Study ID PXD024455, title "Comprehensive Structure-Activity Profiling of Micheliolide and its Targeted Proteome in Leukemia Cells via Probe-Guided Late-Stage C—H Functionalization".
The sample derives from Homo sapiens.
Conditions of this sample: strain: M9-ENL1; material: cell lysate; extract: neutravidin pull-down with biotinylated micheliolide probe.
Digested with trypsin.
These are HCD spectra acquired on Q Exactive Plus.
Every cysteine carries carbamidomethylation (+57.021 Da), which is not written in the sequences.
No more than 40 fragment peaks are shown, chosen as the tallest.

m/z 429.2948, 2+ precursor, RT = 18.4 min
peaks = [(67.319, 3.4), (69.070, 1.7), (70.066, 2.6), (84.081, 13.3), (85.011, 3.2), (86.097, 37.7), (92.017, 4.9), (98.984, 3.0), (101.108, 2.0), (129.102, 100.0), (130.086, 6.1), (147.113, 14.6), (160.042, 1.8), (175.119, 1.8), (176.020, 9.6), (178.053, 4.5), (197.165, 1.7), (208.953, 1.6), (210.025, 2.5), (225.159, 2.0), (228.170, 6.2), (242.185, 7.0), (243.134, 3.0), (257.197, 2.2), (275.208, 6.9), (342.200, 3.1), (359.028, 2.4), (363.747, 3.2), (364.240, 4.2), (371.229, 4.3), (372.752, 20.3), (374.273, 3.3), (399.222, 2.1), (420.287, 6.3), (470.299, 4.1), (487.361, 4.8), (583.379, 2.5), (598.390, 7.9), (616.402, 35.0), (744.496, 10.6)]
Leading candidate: IKEIVKK (fairly confident, 90%)
Mods: none
Formula: C40H76N10O10
Calculated mass: 856.5746 Da
Error: +0.5 ppm
Bonds covered: 6 of 6
Stretches of unproven order: none
Matched peaks: 84.081 -> Imm-K-NH3, 86.097 -> Imm-L/I, 101.108 -> Imm-K, 129.102 -> y1-H2O, 130.086 -> y1-NH3, 147.113 -> y1, 225.159 -> b2-NH3, 228.170 -> internal VK, 242.185 -> b2, 243.134 -> internal EI, 257.197 -> y2-H2O, 275.208 -> y2, 342.200 -> internal EIV, 363.747 -> y6-H2O 2+, 364.240 -> y6-NH3 2+, 371.229 -> b3, 372.752 -> y6 2+, 374.273 -> y3, 420.287 -> parent-H2O 2+, 470.299 -> internal KEIV, 487.361 -> y4, 583.379 -> b5, 598.390 -> y5-H2O, 616.402 -> y5, 744.496 -> y6